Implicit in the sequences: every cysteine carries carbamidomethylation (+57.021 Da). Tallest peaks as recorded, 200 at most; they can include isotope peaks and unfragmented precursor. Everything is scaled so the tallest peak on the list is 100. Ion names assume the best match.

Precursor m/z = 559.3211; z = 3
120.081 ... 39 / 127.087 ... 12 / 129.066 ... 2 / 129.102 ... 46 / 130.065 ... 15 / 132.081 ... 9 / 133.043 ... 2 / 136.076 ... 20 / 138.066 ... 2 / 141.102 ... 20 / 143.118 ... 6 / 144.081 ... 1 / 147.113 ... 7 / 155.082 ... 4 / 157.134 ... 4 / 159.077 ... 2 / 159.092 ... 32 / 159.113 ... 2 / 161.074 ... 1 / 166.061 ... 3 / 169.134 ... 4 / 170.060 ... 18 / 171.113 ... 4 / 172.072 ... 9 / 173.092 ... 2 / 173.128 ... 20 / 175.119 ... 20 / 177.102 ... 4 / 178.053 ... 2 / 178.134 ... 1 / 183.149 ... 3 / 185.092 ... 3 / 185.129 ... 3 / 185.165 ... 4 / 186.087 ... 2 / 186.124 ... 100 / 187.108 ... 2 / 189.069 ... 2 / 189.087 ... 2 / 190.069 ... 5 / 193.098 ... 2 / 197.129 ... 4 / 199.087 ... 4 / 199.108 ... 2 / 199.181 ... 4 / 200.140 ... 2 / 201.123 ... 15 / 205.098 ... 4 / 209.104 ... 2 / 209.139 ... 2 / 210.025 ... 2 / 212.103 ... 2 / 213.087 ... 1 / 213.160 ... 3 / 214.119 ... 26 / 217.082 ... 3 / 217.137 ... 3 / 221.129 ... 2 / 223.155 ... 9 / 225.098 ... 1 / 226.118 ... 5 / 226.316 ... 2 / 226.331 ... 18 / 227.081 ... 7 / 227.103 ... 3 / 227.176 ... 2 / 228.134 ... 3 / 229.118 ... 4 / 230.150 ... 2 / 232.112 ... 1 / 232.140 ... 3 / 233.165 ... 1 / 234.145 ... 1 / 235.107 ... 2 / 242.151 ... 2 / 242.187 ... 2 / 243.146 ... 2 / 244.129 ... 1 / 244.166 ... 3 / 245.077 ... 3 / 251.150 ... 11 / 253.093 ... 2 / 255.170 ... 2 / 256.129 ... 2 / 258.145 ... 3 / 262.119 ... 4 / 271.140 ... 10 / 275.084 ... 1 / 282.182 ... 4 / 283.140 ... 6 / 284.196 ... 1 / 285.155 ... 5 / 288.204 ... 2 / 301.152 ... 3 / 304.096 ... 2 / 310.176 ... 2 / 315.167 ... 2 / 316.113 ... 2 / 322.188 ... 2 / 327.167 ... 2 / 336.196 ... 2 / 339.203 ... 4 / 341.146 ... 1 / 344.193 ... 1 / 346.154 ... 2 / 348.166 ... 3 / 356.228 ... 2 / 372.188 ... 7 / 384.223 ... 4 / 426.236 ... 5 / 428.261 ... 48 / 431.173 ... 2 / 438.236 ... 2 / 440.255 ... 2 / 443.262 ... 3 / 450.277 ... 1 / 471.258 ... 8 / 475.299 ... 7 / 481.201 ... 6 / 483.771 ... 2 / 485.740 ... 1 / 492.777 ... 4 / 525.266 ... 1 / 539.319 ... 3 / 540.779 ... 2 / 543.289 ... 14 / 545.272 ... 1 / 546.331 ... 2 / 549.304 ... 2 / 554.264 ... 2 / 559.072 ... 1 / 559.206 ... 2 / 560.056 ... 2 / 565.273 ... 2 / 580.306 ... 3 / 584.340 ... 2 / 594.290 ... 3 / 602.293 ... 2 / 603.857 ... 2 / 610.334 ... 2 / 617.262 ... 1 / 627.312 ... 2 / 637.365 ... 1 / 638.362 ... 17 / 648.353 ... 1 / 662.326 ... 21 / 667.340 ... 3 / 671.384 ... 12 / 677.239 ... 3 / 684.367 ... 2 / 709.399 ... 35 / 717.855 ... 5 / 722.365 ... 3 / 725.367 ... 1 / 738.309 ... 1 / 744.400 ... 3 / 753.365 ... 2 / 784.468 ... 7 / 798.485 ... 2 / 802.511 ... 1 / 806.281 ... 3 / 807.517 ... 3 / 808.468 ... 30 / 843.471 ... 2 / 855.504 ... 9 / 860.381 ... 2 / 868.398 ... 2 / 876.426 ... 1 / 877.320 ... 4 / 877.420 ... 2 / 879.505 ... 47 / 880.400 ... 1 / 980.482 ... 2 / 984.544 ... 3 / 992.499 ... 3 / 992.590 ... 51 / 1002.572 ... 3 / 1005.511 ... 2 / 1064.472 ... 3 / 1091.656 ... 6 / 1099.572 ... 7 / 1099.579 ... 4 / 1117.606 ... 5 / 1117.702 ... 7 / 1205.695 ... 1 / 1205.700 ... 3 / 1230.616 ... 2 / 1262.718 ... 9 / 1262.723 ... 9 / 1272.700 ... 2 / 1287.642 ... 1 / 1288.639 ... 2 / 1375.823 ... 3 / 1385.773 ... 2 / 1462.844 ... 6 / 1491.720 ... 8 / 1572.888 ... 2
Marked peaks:
175.119: y1
475.299: y4
638.362: y5
709.399: y6
808.468: y7
879.505: y8
440.255: y8++
992.590: y9
1091.656: y10
546.331: y10++
1205.700: y11
1262.723: y12
1462.844: y14
214.119: b2
301.152: b3
471.258: b5
684.367: b7
1272.700: b13
283.140: b3-H2O
667.340: b7-NH3
186.124: a2
443.262: a5
242.151: int(AVA)
258.145: int(SLG)
271.140: int(GNV)
284.196: int(VLA)
285.155: int(LGN)
372.188: int(SLGN)
384.223: int(LGNV)
136.076: immonium Y
Top hit: NVSLGNVLAVAYATKR
Confidence: 0.99
Modified residues: none | Formula: C74H126N22O22 | Calculated mass: 1674.9417 Da | Mass error: -0.1 ppm | Explained intensity: 37% | Backbone bonds with an ion: 13 of 15 | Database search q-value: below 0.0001 | Residues the ladder does not order: N1-V2, T14-K15
Likely also present: WGFGMDEALKDPVGR (3+), giving y2 232.140, y4 428.261, y5 543.289, y6 671.384, y7 784.468, y8 855.504, y9 984.544, y10 1099.572, y11 1230.616, y12 1287.642, y14 1491.720

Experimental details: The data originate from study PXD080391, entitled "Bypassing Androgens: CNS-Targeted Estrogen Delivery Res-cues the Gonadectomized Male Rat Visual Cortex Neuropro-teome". Sample species: Rattus norvegicus. Recorded for this sample: strain: Brown Norway; material: visual cortex; treatment: orchiectomy. Digestion protease: trypsin. Note that the instrument was Orbitrap Exploris 480.